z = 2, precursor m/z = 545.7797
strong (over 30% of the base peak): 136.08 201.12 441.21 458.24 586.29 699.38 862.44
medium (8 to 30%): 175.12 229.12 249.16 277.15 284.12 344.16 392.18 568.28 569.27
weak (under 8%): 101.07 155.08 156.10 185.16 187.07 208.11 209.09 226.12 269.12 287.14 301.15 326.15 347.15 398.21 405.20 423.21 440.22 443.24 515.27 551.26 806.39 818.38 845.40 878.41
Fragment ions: 458.24 y4+ | 862.44 y7+ | 699.38 y6+ | 201.12 a2+ | 586.29 y5+ | 136.08 imm(Y) | 441.21 y4-NH3+ | 569.27 y5-NH3+ | 249.16 internal-IY-CO | 229.12 b2+ | 568.28 y5-H2O+ | 392.18 b3+ | 277.15 internal-IY | 175.12 y1+ | 284.12 internal-PGE | 344.16 y3-NH3+ | 226.12 internal-QP | 187.07 internal-GE | 845.40 y7-NH3+ | 155.08 internal-PG | 440.22 y4-H2O+ | 287.14 y2-NH3+ | 423.21 y7-NH3++ | 101.07 imm(Q)
Rank 1: DIYLQPGER
Estimated probability: 0.99
Alternative assignments: none found
Modified residues: none | Bonds covered: 5 of 8 | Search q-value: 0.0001 | Protein: Beta-mannosidase (MANBA, G1SZJ7) | Protein's organism: Oryctolagus cuniculus | Order not shown by the fragments: D1-I2, P6-E8

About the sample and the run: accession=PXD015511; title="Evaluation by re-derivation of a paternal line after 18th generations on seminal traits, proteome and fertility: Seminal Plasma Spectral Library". The biological material was derived from Oryctolagus cuniculus. Sample details: strain: paternal line R; material: seminal plasma; extract: 1D SDS-PAGE gel slices, in-gel trypsin digest. The peptides result from digestion with trypsin. The data come from TripleTOF 5600.